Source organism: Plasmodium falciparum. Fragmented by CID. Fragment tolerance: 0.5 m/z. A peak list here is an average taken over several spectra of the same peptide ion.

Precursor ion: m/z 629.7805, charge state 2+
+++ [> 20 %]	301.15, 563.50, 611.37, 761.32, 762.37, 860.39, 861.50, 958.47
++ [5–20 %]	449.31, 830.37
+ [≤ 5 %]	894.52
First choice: YHM[+15.9949]ISLPS[+79.9663]SK (tentative); YHM[+15.9949]ISLPSS[+79.9663]K (tentative)
Explained peaks (top candidate): 611.37 is y5 | 958.47 is y8 | 301.15 is b2 | 761.32 is b6 | 860.39 is y8-H3PO4 | 830.37 is a7 | 762.37 is b6 iso1 | 861.50 is y8-H3PO4 iso1